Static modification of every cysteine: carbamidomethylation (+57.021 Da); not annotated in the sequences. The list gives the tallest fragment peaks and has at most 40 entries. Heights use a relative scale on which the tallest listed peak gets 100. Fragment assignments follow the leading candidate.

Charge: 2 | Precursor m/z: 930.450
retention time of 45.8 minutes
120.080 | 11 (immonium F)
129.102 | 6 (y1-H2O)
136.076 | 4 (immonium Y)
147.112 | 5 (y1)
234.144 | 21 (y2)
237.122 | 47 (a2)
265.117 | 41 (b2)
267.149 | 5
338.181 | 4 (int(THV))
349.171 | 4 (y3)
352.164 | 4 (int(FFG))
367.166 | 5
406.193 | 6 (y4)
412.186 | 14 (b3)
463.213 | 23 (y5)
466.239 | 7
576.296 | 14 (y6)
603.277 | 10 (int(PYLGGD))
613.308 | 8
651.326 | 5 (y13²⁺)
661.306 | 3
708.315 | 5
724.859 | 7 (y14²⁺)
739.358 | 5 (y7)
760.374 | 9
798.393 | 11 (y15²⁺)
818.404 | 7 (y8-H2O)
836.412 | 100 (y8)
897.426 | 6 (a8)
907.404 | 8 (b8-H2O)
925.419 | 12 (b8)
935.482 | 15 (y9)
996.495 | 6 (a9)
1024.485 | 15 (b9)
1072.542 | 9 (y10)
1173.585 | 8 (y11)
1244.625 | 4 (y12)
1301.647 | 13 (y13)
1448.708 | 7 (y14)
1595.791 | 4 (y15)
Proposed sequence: TYFFGATHVPYLGGDSK [99%]
Modified residues: none | Formula: C88H122N20O25 | Share of listed intensity explained: 92% | Measured neutral mass: 1858.885 Da | Order not fixed by the main ion series: T1-Y2

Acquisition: Conditions of this sample: run type: standard. Fragmentation method: HCD. The peptides are synthetic standards.